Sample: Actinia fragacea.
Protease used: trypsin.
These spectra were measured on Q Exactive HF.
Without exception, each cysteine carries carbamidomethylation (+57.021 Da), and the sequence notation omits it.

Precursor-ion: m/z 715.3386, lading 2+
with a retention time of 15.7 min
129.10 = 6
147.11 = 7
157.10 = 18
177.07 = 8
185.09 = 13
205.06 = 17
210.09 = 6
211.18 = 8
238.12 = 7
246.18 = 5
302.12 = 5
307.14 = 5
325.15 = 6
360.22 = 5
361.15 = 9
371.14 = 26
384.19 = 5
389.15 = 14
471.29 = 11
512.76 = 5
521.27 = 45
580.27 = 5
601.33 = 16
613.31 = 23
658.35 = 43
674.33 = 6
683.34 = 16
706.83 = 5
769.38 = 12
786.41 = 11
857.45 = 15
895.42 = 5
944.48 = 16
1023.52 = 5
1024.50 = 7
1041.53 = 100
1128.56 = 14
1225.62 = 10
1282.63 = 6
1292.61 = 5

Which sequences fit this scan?
1. M[+15.9949]GPSPSAQGPGSNVK [firm, 99%]

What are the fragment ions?
  129.10 y1-18
  147.11 y1
  157.10 internal PS-28
  177.07 a2
  185.09 internal PS
  205.06 b2
  238.12 b3-64
  246.18 y2
  302.12 b3
  325.15 b4-64
  360.22 y3
  361.15 a4
  371.14 b4-18
  384.19 internal PSAQ
  389.15 b4
  512.76 y11-17(2+)
  521.27 y11(2+)
  580.27 b7-64
  601.33 y6
  613.31 y13(2+)
  658.35 y7
  683.34 precursor-64(2+)
  706.83 precursor-17(2+)
  769.38 y8-17
  786.41 y8
  857.45 y9
  944.48 y10
  1023.52 y11-18
  1024.50 y11-17
  1041.53 y11
  1128.56 y12
  1225.62 y13
  1282.63 y14

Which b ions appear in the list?
b2, b3 and b4.

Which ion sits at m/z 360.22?
Ion y3 is the peak at m/z 360.22: the last 3 residues (NVK), charge 1+.